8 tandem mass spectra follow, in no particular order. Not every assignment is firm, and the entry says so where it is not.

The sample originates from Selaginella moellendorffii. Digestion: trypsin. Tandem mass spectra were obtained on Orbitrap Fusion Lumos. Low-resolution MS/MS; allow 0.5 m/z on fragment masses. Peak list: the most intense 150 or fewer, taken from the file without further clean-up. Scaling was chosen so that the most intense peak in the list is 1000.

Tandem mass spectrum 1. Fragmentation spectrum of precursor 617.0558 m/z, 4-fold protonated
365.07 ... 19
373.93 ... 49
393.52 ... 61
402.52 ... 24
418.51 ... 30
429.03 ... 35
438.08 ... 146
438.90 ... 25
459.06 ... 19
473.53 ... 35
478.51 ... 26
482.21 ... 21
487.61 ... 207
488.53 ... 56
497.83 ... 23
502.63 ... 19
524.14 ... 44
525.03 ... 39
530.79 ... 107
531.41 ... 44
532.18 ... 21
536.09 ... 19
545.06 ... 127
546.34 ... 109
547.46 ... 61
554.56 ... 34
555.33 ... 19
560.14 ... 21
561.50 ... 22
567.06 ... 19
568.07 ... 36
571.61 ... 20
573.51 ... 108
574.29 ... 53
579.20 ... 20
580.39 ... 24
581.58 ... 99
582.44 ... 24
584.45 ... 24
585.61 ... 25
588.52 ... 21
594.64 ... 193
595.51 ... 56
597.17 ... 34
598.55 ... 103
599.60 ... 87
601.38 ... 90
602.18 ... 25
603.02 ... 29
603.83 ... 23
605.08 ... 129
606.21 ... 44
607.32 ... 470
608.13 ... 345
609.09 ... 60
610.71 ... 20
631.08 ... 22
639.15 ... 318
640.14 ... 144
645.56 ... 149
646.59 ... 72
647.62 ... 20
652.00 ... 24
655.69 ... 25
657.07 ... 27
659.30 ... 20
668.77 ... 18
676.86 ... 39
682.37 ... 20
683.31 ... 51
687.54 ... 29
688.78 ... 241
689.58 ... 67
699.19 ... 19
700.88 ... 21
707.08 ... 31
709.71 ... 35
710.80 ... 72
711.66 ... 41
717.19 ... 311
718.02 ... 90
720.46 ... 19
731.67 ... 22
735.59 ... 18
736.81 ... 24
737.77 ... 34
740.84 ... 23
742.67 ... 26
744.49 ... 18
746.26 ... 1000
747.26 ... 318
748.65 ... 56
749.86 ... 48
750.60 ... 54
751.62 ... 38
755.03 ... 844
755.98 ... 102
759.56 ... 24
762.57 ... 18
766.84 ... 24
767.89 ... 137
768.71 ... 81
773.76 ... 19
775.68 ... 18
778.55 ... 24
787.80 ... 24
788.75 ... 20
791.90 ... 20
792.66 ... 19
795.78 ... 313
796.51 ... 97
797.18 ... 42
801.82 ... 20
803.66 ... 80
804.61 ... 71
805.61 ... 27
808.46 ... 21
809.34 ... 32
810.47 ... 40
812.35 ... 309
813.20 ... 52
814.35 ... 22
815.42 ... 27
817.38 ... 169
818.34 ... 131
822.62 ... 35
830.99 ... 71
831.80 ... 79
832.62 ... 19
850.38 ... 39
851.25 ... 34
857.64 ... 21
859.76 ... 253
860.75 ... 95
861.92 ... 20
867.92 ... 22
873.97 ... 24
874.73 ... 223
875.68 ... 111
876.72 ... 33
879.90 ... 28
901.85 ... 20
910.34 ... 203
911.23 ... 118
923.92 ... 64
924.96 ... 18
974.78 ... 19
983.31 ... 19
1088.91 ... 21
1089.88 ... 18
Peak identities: 746.26 is y14^2 or b6; 607.32 is y18^3; 639.15 is y12^2; 795.78 is y15^2; 859.76 is b16^2 or y17^2; 688.78 is y13^2; 487.61 is b9^2; 910.34 is y18^2; 594.64 is b11^2; 645.56 is b5; 438.08 is b8^2; 545.06 is b10^2; 546.34 is b4; 601.38 is y6-NH3 or y18-H2O^3; 803.66 is b7; 646.59 is b5 13C
Sequences that fit:
1) RFEIVTGAVDVDDN[+0.9840]KGEAEAEAK via the M+1 peak, 85%
Intensity explained: 34%

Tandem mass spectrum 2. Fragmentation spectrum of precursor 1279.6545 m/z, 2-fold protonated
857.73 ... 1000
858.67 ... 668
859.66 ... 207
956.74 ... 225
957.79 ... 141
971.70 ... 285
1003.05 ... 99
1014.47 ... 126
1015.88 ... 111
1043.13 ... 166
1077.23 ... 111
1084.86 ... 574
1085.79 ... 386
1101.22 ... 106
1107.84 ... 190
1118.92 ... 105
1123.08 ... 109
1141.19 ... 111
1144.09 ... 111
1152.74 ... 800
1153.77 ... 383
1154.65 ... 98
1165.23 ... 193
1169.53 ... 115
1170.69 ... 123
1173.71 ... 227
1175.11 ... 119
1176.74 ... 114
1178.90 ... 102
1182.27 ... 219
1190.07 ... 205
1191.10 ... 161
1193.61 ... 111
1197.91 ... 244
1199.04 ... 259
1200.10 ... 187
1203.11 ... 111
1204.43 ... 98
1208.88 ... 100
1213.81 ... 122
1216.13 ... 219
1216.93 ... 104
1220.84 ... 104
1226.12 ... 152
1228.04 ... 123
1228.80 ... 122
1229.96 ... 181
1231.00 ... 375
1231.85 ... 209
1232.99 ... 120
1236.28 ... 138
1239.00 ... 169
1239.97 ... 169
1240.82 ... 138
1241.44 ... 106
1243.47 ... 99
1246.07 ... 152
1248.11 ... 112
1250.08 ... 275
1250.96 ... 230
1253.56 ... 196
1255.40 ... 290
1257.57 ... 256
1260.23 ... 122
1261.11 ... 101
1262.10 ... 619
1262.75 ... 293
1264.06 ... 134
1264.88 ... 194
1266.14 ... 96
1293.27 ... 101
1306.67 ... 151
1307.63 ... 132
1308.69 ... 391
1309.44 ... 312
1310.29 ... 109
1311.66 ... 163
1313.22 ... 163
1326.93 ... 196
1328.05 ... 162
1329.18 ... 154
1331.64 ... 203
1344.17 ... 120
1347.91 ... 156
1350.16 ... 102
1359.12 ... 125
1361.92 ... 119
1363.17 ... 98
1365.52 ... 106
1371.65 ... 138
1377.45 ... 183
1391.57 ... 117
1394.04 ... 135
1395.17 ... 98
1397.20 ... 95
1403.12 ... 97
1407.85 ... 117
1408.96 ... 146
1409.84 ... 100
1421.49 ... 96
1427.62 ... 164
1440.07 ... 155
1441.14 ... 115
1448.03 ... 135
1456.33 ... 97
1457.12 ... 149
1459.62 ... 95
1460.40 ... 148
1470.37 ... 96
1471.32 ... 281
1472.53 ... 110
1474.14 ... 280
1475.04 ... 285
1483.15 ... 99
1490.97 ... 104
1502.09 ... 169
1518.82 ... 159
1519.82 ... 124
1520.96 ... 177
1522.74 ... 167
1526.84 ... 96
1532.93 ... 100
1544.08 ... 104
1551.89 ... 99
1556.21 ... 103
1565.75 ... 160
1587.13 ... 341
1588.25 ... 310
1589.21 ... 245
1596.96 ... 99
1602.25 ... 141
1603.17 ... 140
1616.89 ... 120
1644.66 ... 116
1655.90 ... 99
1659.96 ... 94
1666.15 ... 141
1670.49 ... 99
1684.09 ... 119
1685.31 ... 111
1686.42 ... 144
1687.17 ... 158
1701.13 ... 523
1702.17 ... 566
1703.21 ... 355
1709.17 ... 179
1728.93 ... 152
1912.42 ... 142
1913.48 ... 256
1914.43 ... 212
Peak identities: 857.73 is y7; 858.67 is y7 13C; 1084.86 is y10; 1702.17 is b16 13C; 1701.13 is b16; 1085.79 is y10 13C; 1587.13 is y14; 1588.25 is y14 13C; 971.70 is b9; 1197.91 is y11; 956.74 is y8; 1326.93 is y12; 1328.05 is y12 13C; 1440.07 is y13; 957.79 is y8 13C; 1213.81 is b11-H2O; 1684.09 is b16-NH3; 1441.14 is y13 13C
Sequences that fit:
1) DDLQSSPEVFIEIGAVPELLEEK via the M+1 peak, 98%
Intensity explained: 22%

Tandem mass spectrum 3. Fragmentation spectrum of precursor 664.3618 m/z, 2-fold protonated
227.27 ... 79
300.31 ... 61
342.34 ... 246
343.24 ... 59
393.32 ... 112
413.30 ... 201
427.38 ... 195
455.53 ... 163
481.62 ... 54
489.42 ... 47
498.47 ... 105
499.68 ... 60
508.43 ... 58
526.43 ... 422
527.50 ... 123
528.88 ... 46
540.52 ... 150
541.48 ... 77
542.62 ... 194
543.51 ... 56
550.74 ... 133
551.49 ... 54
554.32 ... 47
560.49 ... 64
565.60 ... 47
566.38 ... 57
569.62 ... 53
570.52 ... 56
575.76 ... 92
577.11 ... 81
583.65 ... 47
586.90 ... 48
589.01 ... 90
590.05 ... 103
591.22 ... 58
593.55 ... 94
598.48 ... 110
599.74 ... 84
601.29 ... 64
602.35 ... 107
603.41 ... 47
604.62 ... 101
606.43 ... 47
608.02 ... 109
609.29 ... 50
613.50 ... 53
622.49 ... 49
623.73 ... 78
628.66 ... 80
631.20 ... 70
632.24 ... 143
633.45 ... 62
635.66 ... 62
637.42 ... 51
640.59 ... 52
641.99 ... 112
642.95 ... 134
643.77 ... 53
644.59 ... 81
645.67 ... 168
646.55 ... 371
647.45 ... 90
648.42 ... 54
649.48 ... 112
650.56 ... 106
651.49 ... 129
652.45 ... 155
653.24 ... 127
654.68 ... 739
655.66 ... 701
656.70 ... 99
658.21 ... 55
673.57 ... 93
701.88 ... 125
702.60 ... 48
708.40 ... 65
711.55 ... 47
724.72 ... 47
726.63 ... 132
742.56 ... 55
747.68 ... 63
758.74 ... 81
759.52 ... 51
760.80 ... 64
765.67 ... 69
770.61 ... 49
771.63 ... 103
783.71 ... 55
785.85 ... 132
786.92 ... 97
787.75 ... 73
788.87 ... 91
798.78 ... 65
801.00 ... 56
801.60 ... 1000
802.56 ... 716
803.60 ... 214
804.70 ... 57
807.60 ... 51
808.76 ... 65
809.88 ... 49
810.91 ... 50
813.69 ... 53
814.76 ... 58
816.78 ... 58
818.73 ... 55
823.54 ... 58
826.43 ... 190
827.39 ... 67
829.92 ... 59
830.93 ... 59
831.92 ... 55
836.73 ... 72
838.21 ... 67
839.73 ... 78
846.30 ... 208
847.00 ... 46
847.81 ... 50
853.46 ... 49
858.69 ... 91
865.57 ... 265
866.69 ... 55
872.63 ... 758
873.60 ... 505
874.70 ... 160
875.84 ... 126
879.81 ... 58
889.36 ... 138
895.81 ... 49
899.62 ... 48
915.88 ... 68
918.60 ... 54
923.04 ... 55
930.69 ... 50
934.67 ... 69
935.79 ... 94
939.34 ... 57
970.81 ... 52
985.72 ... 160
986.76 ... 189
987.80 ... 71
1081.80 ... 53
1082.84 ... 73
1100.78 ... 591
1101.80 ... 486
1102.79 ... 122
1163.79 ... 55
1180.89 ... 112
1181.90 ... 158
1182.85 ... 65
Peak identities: 801.60 is y6; 872.63 is y7; 654.68 is y5; 1100.78 is y9; 873.60 is y7 13C; 1101.80 is y9 13C; 526.43 is b5; 342.34 is b3; 427.38 is a4; 455.53 is b4; 985.72 is y8; 540.52 is y4; 527.50 is b5 13C; 393.32 is y3; 1180.89 is b10; 673.57 is b6; 227.27 is b2; 934.67 is b8; 508.43 is b5-H2O; 1163.79 is b10-NH3; 1081.80 is b9; 770.61 is b7-NH3
Sequences that fit:
1) LLDLAFNFM[+15.9949]VK via the M+1 peak, 99%
Intensity explained: 34%

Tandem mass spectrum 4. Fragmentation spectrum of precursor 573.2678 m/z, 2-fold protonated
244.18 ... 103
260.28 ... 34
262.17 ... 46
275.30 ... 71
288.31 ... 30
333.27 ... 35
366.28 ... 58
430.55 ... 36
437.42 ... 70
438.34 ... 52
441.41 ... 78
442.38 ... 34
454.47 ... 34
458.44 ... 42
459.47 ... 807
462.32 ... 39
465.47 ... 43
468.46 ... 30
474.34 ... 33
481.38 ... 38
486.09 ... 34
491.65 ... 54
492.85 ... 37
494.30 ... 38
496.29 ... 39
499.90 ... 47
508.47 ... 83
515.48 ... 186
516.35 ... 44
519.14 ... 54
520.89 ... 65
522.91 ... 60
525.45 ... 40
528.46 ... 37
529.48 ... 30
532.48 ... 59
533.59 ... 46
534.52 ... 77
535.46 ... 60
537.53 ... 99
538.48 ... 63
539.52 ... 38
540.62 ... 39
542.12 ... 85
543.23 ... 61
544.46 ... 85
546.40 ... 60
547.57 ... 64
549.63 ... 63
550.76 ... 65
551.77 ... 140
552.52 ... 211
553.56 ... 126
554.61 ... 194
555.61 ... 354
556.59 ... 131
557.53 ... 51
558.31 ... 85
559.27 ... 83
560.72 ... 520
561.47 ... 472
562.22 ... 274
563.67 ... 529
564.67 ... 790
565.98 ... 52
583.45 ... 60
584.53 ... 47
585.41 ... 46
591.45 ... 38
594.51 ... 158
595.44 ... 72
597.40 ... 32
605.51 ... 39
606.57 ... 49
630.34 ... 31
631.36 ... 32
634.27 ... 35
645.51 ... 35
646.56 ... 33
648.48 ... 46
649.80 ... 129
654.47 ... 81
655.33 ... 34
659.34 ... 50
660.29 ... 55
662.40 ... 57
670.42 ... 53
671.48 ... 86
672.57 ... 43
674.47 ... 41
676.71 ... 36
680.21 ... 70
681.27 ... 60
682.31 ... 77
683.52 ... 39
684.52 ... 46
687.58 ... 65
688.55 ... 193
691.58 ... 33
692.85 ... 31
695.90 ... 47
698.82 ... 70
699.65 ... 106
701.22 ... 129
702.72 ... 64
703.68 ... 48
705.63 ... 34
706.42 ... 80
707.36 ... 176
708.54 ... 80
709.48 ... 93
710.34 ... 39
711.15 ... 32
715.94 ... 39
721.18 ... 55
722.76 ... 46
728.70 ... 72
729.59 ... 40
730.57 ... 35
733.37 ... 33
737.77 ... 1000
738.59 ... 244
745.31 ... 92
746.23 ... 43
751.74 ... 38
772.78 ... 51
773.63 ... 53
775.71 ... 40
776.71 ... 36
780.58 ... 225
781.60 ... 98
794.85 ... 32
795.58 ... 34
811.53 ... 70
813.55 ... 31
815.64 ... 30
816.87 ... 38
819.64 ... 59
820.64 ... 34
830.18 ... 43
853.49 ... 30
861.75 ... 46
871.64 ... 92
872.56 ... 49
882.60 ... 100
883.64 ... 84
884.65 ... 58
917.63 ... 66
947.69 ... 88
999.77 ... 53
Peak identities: 564.67 is precursor-H2O^2; 780.58 is y7; 552.52 is b4; 594.51 is y5; 781.60 is y7 13C; 709.48 is y6; 871.64 is b7; 595.44 is y5 13C; 275.30 is y2; 437.42 is b3; 366.28 is b2; 872.56 is b7 13C; 710.34 is y6 13C; 853.49 is b7-H2O
Sequences that fit:
1) FW[+31.9898]ADFGDKK, 40%

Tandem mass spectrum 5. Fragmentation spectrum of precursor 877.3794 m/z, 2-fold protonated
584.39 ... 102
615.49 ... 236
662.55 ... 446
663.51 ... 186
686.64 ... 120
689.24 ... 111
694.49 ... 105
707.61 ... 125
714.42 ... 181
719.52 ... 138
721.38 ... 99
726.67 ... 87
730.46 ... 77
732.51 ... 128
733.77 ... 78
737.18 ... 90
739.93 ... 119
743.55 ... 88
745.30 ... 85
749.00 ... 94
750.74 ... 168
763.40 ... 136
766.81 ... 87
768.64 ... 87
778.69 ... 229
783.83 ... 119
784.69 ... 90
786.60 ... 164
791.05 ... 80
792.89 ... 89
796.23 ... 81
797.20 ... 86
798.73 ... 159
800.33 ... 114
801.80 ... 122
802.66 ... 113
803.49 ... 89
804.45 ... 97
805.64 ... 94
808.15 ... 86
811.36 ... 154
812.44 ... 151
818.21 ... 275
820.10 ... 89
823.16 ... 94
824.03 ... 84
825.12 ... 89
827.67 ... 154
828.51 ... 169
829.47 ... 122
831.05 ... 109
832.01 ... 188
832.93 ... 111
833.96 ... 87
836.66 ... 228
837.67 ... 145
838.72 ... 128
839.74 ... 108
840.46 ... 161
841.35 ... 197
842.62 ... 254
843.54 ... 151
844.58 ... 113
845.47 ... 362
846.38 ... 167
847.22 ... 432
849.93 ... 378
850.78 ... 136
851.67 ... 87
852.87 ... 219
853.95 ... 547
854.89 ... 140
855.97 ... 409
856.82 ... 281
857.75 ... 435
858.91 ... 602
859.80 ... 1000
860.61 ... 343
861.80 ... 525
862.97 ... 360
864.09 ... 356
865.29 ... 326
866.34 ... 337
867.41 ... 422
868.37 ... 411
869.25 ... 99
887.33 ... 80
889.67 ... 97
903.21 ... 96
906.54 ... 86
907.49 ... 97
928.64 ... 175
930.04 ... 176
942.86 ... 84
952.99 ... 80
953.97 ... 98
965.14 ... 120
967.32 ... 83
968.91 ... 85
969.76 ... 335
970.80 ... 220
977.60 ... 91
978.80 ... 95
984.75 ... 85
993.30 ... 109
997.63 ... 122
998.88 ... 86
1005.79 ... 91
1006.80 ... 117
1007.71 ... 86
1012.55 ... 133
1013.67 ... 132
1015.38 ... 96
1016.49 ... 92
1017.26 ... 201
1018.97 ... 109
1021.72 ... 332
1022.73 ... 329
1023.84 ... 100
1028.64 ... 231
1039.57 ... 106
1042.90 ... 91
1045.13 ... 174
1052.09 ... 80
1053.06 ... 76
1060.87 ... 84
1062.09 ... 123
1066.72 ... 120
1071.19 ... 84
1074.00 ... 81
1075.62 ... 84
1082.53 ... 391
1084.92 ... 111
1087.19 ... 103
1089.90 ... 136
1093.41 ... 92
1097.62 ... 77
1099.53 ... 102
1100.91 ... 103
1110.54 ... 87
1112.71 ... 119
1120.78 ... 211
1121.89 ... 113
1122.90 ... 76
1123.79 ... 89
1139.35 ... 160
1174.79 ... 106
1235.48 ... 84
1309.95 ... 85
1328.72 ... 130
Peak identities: 847.22 is b8; 1021.72 is y9; 906.54 is y8
Sequences that fit:
1) EGEEGMVDQAQATMEK via the M+1 peak, 60%

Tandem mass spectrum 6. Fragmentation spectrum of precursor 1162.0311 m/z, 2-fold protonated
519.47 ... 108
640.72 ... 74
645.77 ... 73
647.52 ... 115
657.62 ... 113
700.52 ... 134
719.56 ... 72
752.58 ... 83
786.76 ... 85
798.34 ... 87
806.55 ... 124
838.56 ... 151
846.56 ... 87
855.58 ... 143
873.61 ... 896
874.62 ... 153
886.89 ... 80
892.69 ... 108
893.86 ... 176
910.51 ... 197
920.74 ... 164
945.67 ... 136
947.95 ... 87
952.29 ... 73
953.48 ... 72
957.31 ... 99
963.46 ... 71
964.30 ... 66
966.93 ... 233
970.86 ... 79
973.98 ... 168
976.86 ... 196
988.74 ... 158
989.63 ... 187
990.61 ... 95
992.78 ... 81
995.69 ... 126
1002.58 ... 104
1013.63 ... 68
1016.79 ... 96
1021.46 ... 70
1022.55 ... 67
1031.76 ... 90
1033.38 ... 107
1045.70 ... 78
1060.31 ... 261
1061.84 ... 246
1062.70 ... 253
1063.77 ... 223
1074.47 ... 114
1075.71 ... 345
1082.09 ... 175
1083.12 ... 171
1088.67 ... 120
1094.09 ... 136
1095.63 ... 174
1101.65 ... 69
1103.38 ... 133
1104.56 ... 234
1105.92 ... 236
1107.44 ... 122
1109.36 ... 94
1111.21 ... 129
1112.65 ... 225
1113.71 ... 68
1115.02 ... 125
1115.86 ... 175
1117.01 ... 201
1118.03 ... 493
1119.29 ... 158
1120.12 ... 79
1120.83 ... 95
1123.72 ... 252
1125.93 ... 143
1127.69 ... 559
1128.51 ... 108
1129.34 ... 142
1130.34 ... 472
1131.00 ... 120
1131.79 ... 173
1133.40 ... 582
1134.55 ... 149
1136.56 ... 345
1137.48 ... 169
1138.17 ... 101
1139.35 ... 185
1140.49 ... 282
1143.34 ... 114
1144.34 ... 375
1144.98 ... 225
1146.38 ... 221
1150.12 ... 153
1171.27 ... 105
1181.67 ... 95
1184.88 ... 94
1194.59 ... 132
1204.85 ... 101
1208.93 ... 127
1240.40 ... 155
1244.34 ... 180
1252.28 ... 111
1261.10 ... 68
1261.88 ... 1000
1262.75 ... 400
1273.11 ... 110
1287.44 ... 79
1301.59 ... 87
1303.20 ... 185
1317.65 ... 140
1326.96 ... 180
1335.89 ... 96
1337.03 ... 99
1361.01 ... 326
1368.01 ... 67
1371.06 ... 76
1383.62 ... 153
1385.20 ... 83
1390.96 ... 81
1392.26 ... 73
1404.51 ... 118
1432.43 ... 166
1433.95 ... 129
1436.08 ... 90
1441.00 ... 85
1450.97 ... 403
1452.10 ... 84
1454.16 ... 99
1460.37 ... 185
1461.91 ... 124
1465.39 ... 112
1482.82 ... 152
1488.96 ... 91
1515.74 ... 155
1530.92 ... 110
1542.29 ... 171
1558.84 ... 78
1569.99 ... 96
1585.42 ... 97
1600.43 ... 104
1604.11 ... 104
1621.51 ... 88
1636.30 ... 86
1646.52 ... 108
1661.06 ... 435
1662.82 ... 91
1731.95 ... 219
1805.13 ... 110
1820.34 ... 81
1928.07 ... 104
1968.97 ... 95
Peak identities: 1261.88 is y12; 873.61 is y8; 1661.06 is y17; 1450.97 is b15; 1262.75 is y12 13C; 1075.71 is y10; 1361.01 is y13; 1062.70 is b11; 1731.95 is y18; 988.74 is y9; 945.67 is b10-H2O; 1530.92 is b16-NH3; 1805.13 is b19; 519.47 is y4; 892.69 is b9; 1604.11 is y16; 1337.03 is b14 13C; 1335.89 is b14; 1488.96 is y15; 1452.10 is b15 13C; 1045.70 is b11-NH3
Sequences that fit:
1) FEEVSAGN[+0.9840]GAVVSSDPASVNEEK, 90%
Intensity explained: 23%
Organism: Selaginella moellendorffii

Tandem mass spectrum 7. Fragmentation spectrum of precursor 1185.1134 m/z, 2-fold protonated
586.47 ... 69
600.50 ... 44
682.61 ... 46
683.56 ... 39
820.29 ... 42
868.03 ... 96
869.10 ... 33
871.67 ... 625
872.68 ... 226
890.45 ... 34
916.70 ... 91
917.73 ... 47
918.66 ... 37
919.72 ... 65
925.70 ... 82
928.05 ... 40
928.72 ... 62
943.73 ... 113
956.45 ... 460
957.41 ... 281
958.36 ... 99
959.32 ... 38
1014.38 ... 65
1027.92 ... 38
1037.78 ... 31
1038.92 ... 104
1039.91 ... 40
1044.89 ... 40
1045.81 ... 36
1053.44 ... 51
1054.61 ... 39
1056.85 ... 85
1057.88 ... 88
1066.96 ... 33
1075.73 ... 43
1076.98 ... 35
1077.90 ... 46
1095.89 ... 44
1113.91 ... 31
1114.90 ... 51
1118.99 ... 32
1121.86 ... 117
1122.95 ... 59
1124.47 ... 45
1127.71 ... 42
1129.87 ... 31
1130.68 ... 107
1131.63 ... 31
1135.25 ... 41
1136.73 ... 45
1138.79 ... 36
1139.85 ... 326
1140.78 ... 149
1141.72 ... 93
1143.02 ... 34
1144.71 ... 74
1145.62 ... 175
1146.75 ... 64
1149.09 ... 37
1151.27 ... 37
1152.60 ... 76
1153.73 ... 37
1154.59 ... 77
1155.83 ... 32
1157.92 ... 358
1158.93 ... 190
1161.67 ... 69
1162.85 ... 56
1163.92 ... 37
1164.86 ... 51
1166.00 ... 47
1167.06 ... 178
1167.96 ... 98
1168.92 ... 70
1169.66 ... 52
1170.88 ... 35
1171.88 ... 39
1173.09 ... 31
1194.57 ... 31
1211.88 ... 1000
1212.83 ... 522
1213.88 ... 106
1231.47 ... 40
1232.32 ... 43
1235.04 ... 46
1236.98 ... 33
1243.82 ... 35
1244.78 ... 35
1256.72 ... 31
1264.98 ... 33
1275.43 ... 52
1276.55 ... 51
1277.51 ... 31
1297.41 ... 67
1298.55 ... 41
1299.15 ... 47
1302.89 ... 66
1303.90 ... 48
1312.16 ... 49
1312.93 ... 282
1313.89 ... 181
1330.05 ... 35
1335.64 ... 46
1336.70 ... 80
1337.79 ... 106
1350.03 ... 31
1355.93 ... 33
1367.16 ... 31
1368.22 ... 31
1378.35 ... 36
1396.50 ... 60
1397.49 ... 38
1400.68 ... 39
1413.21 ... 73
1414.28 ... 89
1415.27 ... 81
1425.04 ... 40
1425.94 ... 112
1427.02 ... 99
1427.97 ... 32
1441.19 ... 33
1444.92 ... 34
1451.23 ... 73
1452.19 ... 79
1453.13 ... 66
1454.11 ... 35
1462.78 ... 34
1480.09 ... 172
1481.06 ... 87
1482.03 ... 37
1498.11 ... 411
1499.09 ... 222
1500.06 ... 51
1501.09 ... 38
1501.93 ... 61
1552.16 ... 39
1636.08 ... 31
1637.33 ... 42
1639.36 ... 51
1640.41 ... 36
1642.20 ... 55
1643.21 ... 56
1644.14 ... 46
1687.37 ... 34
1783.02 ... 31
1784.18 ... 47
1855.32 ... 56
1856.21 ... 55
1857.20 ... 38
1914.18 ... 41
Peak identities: 1211.88 is y11; 871.67 is y8; 1212.83 is y11 13C; 1498.11 is b15; 1157.92 is b12; 1139.85 is b12-H2O; 1312.93 is y12; 872.68 is y8 13C; 1499.09 is b15 13C; 1158.93 is b12 13C; 1313.89 is y12 13C; 1480.09 is b15-H2O; 1140.78 is b12-H2O 13C; 943.73 is b10; 1425.94 is y13; 1038.92 is b11-H2O; 1427.02 is y13 13C; 1057.88 is y9; 1481.06 is b15-H2O 13C; 1056.85 is b11; 925.70 is b10-H2O; 586.47 is y5; 1114.90 is y10; 1039.91 is b11-H2O 13C; 1236.98 is b13-H2O; 1636.08 is y15-H2O
Sequences that fit:
1) GSVLLTSGDILTPGWPSTPNAER via the M+1 peak, 80%

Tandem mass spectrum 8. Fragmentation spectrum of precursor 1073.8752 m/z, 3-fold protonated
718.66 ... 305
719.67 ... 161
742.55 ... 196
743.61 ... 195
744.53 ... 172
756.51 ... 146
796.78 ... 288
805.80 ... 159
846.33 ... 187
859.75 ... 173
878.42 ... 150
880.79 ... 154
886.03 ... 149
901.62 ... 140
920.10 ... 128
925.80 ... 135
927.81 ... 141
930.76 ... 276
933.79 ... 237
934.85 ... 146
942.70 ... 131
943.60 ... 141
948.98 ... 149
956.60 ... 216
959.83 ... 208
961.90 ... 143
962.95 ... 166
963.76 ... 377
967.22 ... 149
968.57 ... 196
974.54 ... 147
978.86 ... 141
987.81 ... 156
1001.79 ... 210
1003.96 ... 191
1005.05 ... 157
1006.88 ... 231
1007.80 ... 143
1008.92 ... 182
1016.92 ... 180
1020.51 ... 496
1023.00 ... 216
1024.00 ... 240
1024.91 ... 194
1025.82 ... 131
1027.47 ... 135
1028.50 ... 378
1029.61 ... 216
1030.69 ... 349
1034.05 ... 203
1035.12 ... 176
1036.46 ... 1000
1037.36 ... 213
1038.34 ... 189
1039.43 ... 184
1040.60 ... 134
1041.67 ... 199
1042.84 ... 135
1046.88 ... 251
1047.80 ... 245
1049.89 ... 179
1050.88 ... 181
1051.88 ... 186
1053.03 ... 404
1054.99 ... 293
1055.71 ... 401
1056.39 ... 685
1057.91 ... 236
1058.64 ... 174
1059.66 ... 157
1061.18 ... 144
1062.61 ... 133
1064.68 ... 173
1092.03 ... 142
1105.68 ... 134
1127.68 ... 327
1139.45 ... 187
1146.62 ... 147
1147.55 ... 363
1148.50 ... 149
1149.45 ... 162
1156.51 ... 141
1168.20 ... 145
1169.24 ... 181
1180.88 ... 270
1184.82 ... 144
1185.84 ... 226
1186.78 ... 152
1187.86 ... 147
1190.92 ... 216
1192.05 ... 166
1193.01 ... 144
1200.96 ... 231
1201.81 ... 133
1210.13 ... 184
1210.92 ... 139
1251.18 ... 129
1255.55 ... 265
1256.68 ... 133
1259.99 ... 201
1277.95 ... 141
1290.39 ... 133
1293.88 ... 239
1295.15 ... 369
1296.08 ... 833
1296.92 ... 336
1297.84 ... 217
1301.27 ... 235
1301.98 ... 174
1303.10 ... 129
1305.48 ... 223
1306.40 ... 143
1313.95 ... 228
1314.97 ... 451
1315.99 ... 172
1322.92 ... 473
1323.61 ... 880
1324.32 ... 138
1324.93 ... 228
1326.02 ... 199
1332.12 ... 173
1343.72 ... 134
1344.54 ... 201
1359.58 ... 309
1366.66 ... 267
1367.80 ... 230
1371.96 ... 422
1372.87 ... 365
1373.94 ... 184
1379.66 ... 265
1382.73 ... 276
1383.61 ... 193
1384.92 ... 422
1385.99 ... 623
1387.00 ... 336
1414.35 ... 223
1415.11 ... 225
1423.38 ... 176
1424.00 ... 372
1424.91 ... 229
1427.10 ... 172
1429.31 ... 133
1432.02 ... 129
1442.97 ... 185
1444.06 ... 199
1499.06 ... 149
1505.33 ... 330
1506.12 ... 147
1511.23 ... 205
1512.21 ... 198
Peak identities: 1036.46 is y27^3; 1020.51 is y18^2; 963.76 is y17^2; 1424.00 is y25^2 or y12; 1505.33 is y26^2; 1127.68 is y20^2; 1359.58 is y24^2; 1414.35 is b25^2
Sequences that fit:
1) LPYEDNSFDVITN[+0.9840]TVSVDYLSKPIDVFK, 60%
2) LPYEDNSFDVITNTVSVDYLSKPIDVFK via the M+1 peak, 10%